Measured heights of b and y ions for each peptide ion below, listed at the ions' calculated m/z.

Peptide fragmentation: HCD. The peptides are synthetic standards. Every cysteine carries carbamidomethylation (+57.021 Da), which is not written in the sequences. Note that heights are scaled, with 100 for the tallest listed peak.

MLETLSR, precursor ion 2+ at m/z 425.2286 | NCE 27
- 605.33; 100 (y5)
- 718.41; 35 (y6)
- 476.28; 29 (y4)
- 245.13; 19 (b2)
- 375.24; 6 (y3)
- 262.15; 5 (y2)
- 175.12; 3 (y1)
- 374.17; 3 (b3)
- 588.31; 3 (b5)
- 359.71; 2 (y6 2+)

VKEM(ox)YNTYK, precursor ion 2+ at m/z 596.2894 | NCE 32
- 964.41; 100 (y7)
- 546.76; 95 (y8 2+)
- 147.11; 56 (y1)
- 228.17; 35 (b2)
- 310.18; 32 (y2)
- 882.40; 32 (b7)
- 835.37; 23 (y6)
- 411.22; 18 (y3)
- 688.33; 17 (y5)
- 357.21; 16 (b3)
- 525.27; 14 (y4)
- 504.25; 8 (b4)
- 1092.50; 8 (y8)
- 1045.47; 7 (b8)
- 781.35; 6 (b6)
- 441.70; 5 (b7 2+)

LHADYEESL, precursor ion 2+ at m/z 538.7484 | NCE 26
- 858.36; 100 (b7)
- 219.13; 81 (y2)
- 729.32; 55 (b6)
- 132.10; 48 (y1)
- 945.39; 47 (b8)
- 600.28; 24 (b5)
- 251.15; 15 (b2)
- 437.21; 9 (b4)
- 322.19; 8 (b3)
- 429.69; 8 (b7 2+)
- 473.20; 7 (b8 2+)
- 365.16; 6 (b6 2+)
- 348.18; 4 (y3)
- 110.07; 2 (Imm-H)

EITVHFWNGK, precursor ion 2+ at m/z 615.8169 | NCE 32
- 788.38; 100 (y6)
- 651.32; 69 (y5)
- 394.70; 66 (y6 2+)
- 988.50; 60 (y8)
- 326.17; 50 (y5 2+)
- 504.26; 49 (y4)
- 494.75; 47 (y8 2+)
- 243.13; 34 (b2)
- 204.13; 33 (y2)
- 318.18; 28 (y3)
- 887.45; 28 (y7)
- 344.18; 24 (b3)
- 147.11; 16 (y1)
- 444.23; 15 (y7 2+)
- 580.31; 14 (b5)
- 551.30; 13 (y9 2+)
- 727.38; 12 (b6)
- 913.46; 5 (b7)
- 1084.52; 5 (b9)
- 443.25; 3 (b4)
- 1027.50; 3 (b8)
- 1101.58; 1 (y9)